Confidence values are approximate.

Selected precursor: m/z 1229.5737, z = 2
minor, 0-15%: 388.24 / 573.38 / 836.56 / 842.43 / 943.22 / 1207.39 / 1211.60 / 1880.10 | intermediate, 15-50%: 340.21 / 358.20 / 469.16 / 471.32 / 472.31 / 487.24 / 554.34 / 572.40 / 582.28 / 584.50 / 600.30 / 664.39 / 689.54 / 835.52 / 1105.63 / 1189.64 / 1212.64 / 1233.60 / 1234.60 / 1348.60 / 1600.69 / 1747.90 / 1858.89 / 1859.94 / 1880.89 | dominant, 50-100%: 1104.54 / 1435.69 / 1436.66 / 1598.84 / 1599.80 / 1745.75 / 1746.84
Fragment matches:
* 664.39 = y5
* 1104.54 = y9
* 1233.60 = y10 +E
* 1348.60 = y11 +D
* 1435.69 = y12 +S
* 1598.84 = y13 +Y
* 1745.75 = y14 +F
* 1858.89 = y15 +I
* 358.20 = b3 +ELD
* 487.24 = b4 +E
* 600.30 = b5 +L
* 340.21 = b3-18
* 469.16 = b4-18
* 582.28 = b5-18
* 842.43 = b7-18
* 572.40 = a5
* 1105.63 = y9 isotope
* 1436.66 = y12 isotope
* 1599.80 = y13 isotope
* 1746.84 = y14 isotope
* 1859.94 = y15 isotope
Match: ELDELIFYSDEPETITQMER
Est. probability: 0.99
Monoisotopic mass: 2457.1257 Da
Precursor error: +2.9 ppm
Matched intensity: 72%
Bond coverage: 10 of 19
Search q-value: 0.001
Measured neutral mass: 2457.133 Da

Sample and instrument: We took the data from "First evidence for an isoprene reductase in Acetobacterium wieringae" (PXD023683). The sample: organism: enrichment culture (Acetobacterium wieringae and Comamonas sp.); material: cells; medium: H2/bicarbonate minimal medium; treatment: no isoprene; time: 10 days. The proteins underwent trypsin digestion. Spectra from Orbitrap Fusion Lumos, fragmentation method HCD. Fragment tolerance: 0.5 m/z.